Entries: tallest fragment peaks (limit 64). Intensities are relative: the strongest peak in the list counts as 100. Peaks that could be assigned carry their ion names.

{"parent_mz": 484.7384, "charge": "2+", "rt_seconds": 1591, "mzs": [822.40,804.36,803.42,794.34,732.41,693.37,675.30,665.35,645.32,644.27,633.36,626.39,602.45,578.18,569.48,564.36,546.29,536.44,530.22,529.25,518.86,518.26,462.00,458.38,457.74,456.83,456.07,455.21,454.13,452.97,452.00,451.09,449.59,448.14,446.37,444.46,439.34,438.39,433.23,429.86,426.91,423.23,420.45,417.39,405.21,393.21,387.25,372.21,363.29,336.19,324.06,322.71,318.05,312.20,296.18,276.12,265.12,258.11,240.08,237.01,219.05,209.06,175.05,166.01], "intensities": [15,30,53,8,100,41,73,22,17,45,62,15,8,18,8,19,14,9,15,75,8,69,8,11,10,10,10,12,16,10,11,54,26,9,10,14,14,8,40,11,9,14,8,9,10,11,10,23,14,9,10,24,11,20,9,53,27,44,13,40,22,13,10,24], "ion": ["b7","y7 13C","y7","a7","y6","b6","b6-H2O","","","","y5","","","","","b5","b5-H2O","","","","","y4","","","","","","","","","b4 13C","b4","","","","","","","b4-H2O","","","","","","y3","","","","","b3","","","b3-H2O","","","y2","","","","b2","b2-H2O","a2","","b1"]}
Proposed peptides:
- [+27.9949]-HAVDIEEK, probability 90%
Mods: formylation on the N-terminus
Elemental formula: C41H65N11O16
Calculated monoisotopic mass: 967.4611 Da
Mass error: +1.2 ppm
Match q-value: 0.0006
Order not shown by the fragments: none

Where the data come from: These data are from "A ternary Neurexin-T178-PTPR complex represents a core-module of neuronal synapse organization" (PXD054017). The study covers Mus musculus and Rattus norvegicus. Sample details: material: brain membrane fraction; treatment: affinity purification with anti-RTN4R; method: Orbitrap Elite, CID top10. The digestion used trypsin. Fragment m/z values are accurate only to about 0.5.